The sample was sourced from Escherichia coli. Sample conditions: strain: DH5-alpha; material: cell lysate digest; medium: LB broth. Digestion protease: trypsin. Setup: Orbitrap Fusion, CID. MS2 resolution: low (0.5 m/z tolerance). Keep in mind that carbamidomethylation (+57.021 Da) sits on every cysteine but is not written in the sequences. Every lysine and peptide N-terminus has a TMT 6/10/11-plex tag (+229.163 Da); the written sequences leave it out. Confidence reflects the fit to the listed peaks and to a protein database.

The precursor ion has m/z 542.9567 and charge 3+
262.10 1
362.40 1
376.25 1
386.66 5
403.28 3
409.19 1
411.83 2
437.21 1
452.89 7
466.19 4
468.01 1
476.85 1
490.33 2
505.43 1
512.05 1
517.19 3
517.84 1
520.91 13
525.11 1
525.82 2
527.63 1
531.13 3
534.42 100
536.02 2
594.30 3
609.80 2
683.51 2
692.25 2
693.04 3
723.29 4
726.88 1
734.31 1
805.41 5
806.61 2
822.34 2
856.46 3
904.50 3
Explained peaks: 411.83 -> y7^2+, 452.89 -> b6^2+, 466.19 -> y4, 517.19 -> b7^2+, 594.30 -> y5, 609.80 -> b9^2+, 683.51 -> b10^2+, 723.29 -> y6, 805.41 -> b5, 822.34 -> y7, 904.50 -> b6
Hits:
1. AMPYLVEQGFSR | 0.90
Modifications: only the fixed ones; Formula: C71[13C]4H116N17[15N]O20S; Calculated monoisotopic mass: 1625.8439 Da; Share of listed intensity explained: 20%; Protein: Glycerol-3-phosphate transporter (glpT, P08194); Position in protein: 51-62; Organism: Escherichia coli; Termini: one end was not made by the enzyme; Stretches of unproven order: A1-L5, S11-R12